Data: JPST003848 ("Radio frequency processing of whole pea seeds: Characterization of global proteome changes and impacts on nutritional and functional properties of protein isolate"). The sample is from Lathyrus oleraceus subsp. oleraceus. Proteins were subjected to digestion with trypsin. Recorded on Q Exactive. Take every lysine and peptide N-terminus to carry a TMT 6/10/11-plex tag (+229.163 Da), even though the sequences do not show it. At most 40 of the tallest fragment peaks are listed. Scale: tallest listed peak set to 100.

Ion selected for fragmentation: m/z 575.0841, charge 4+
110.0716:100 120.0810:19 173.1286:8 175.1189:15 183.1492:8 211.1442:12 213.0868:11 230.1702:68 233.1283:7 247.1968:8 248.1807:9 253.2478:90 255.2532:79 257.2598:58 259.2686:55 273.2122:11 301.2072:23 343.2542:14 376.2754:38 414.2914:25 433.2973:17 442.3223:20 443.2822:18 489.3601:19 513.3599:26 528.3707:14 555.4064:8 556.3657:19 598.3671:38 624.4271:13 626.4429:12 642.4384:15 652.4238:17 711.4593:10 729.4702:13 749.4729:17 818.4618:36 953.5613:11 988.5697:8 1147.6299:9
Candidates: {"LVLSSHSPDVFHPYIK": "very strong"}
Mass error: +3.8 ppm
Protein match: Cullin-associated NEDD8-dissociated protein 1 (KIW84_040019, A0A9D4X8W1)
Residues: 495-510
Order taken from the database: H6-S7, P8-H12
Annotated peaks:
110.0716 100 immonium H
120.0810 19 immonium F
173.1286 8 none
175.1189 15 none
183.1492 8 none
211.1442 12 none
213.0868 11 none
230.1702 68 whole tag
233.1283 7 none
247.1968 8 none
248.1807 9 none
253.2478 90 none
255.2532 79 none
257.2598 58 none
259.2686 55 none
273.2122 11 none
301.2072 23 none
343.2542 14 b1
376.2754 38 y1
414.2914 25 none
433.2973 17 none
442.3223 20 b2
443.2822 18 none
489.3601 19 y2
513.3599 26 none
528.3707 14 none
555.4064 8 b3
556.3657 19 none
598.3671 38 none
624.4271 13 b4-H2O
626.4429 12 none
642.4384 15 b4
652.4238 17 y3
711.4593 10 b5-H2O
729.4702 13 b5
749.4729 17 y4
818.4618 36 none
953.5613 11 b7
988.5697 8 none
1147.6299 9 b9-H2O